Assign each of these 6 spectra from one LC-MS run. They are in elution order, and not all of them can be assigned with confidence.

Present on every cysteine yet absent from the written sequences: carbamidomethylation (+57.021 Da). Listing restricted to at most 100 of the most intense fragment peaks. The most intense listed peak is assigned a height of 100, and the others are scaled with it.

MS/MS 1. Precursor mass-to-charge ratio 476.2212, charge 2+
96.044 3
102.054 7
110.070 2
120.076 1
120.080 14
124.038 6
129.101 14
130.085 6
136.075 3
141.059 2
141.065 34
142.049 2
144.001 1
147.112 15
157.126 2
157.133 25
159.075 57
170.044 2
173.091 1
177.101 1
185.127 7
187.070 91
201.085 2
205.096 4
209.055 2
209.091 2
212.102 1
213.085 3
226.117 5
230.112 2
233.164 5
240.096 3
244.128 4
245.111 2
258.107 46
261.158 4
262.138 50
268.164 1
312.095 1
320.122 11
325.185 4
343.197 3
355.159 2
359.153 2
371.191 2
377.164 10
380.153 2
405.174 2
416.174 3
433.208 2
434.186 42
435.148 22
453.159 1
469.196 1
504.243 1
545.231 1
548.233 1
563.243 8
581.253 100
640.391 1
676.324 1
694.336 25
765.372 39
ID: GEAIFGDDK, probability 0.99
Monoisotopic mass: 950.4345 Da; Protein: Small ribosomal subunit protein uS4 (rpsD, A5FN16); Residues: 16-24
Explained peaks: immonium E (102.054) | immonium F (120.080) | y1-H2O+ (129.101) | y1-NH3+ (130.085) | y1+ (147.112) | internal AI-CO (157.133) | a2+ (159.075) | internal EA-CO (173.091) | internal FG-CO (177.101) | internal AI (185.127) | b2+ (187.070) | internal EA (201.085) | internal FG (205.096) | a3+ (230.112) | internal IF-CO (233.164) | b3-H2O+ (240.096) | y2-H2O+ (244.128) | y2-NH3+ (245.111) | b3+ (258.107) | internal IF (261.158) | y2+ (262.138) | internal FGD (320.122) | a4+ (343.197) | y3-H2O+ (359.153) | b4+ (371.191) | y3+ (377.164) | y4-H2O+ (416.174) | internal IFGD (433.208) | y4+ (434.186) | internal FGDD (435.148) | y5-H2O+ (563.243) | y5+ (581.253) | y6-H2O+ (676.324) | y6+ (694.336) | y7+ (765.372)

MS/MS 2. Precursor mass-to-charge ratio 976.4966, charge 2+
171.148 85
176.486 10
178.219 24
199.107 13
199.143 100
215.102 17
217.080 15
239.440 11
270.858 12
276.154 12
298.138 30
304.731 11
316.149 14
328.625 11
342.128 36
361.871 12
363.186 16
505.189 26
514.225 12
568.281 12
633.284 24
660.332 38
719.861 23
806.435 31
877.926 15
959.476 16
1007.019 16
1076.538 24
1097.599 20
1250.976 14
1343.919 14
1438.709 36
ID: VVVDTPEDYKKW[+15.9949]LSEK, probability 0.40
Explained peaks: a2+ (171.148) | internal TP (199.107) | b2+ (199.143) | internal VD (215.102) | internal DT (217.080) | y2+ (276.154) | internal VDT-H2O (298.138) | internal VDT (316.149) | internal PED (342.128) | y3+ (363.186) | internal PEDY (505.189) | internal PEDYK (633.284) | y5-H2O+ (660.332) | y11++ (719.861) | y6+ (806.435) | y8+ (1097.599) | y11+ (1438.709)

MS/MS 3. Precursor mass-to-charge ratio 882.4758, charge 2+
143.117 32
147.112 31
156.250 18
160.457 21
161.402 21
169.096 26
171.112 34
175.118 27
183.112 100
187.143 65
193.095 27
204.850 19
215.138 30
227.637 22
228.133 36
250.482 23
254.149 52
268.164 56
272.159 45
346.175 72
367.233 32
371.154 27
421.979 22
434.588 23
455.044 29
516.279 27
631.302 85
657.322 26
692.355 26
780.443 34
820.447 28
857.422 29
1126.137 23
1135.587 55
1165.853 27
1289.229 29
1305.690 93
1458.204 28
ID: [+26.0157]-VGYIGLSEVSSETIRK, probability 0.40
Explained peaks: y1+ (147.112) | b2+ (183.112) | b3+ (346.175) | b5+ (516.279) | y7+ (820.447) | y10+ (1135.587) | y12+ (1305.690)

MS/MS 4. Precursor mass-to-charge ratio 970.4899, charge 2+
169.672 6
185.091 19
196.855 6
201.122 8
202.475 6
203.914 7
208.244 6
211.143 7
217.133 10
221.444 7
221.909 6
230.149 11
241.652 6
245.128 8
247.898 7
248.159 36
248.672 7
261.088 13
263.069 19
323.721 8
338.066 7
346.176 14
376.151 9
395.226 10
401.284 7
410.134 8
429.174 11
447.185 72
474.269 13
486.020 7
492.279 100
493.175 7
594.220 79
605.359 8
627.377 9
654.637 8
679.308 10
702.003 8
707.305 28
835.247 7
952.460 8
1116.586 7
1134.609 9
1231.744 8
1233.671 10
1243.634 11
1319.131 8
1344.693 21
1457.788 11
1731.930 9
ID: [+26.0157]-TGFDM[+15.9949]IVTGSGQVIPFTK, probability 0.90
Monoisotopic mass: 1938.9761 Da; Protein: Aminopeptidase N-like protein peptidase family M1 (Fjoh_3437, A5FEB2); Residues: 738-755
Explained peaks: b2+ (185.091) | internal VT (201.122) | internal IP (211.143) | internal PF-CO (217.133) | y2-H2O+ (230.149) | internal PF (245.128) | y2+ (248.159) | internal DM[+15.9949] (263.069) | internal PFT (346.176) | internal DM[+15.9949]I (376.151) | y3+ (395.226) | internal FDM[+15.9949] (410.134) | b4-H2O+ (429.174) | b4+ (447.185) | y4-H2O+ (474.269) | y4+ (492.279) | b5+ (594.220) | y5+ (605.359) | a6+ (679.308) | b6+ (707.305) | y11+ (1134.609) | y12+ (1233.671)

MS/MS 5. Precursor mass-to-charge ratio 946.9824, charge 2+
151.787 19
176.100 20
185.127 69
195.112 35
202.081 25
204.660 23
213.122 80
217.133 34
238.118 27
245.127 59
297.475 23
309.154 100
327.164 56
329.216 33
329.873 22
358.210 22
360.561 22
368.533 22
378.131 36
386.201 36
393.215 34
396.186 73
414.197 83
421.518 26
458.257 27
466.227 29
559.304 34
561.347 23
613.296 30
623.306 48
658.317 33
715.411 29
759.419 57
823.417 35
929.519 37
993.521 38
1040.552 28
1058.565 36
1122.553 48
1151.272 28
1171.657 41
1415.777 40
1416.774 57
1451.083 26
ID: [+26.0157]-VSNSPFLEGISITEM[+15.9949]VK, probability 0.90
Monoisotopic mass: 1891.9601 Da; Protein: UspA domain protein (Fjoh_1627, A5FJF6); Residues: 71-87
Explained peaks: a2+ (185.127) | b2-H2O+ (195.112) | internal SN (202.081) | b2+ (213.122) | internal PF-CO (217.133) | internal PF (245.127) | b3-H2O+ (309.154) | b3+ (327.164) | y3-CH4SO+ (329.216) | internal PFL (358.210) | internal TEM[+15.9949] (378.131) | a4+ (386.201) | y3+ (393.215) | b4-H2O+ (396.186) | b4+ (414.197) | y4-CH4SO+ (458.257) | y5-CH4SO+ (559.304) | y5+ (623.306) | b6+ (658.317) | y7-CH4SO+ (759.419) | y7+ (823.417) | y9-CH4SO+ (929.519) | y9+ (993.521) | y10-CH4SO+ (1058.565) | y10+ (1122.553) | y11-CH4SO+ (1171.657) | y13-CH4SO+ (1415.777) | y13-CH4SO+ M+1 (1416.774)

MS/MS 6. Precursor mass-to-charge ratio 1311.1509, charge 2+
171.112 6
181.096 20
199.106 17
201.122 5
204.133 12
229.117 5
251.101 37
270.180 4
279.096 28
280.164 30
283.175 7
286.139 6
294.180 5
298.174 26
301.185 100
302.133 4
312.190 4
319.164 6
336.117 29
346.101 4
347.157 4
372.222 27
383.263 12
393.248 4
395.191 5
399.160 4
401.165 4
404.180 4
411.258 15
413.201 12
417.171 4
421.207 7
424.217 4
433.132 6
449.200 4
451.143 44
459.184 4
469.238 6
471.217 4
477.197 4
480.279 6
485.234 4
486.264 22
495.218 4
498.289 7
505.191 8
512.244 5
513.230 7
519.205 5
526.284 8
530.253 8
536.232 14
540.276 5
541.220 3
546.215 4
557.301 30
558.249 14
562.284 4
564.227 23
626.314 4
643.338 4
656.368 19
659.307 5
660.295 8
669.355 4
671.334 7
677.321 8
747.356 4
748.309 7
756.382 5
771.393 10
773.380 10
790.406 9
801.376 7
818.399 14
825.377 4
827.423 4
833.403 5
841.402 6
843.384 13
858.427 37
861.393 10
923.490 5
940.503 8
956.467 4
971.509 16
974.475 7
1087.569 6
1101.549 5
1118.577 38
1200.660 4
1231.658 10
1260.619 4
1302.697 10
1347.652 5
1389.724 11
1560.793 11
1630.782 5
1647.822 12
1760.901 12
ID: DYGDLPTVLSGNSAIFISDVANAPGK, probability 0.99
Monoisotopic mass: 2620.3021 Da; Protein: Large ribosomal subunit protein uL10 (rplJ, A5FIJ1); Residues: 68-93
Explained peaks: internal VA (171.112) | internal PT-H2O (181.096) | internal PT (199.106) | internal TV (201.122) | y2+ (204.133) | internal DL (229.117) | a2+ (251.101) | b2+ (279.096) | internal PTV-H2O (280.164) | y3-H2O+ (283.175) | internal GDL (286.139) | internal LPT-H2O (294.180) | internal PTV (298.174) | y3+ (301.185) | internal SDV (302.133) | internal LPT (312.190) | b3+ (336.117) | y4+ (372.222) | internal LPTV (411.258) | b4-H2O+ (433.132) | internal YGDL (449.200) | b4+ (451.143) | y5-NH3+ (469.238) | y5+ (486.264) | internal PTVLS (498.289) | a5+ (536.232) | y6-NH3+ (540.276) | b5-H2O+ (546.215) | y6+ (557.301) | b5+ (564.227) | y13-NH3++ (643.338) | y7+ (656.368) | y8+ (771.393) | a8+ (833.403) | y9-NH3+ (841.402) | b8-H2O+ (843.384) | y9+ (858.427) | b8+ (861.393) | b9-H2O+ (956.467) | y10+ (971.509) | b9+ (974.475) | y11-NH3+ (1101.549) | y11+ (1118.577) | y12+ (1231.658) | y13+ (1302.697) | y14+ (1389.724) | y16+ (1560.793) | y17+ (1647.822) | y18+ (1760.901)

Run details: Species sampled: Flavobacterium johnsoniae UW101. Conditions of this sample: strain: UW101; material: soluble fraction; extract: SDS-PAGE gel bands, trypsin digest. Proteins were cut into peptides with trypsin. Mass spectrometer used: Orbitrap Fusion Lumos.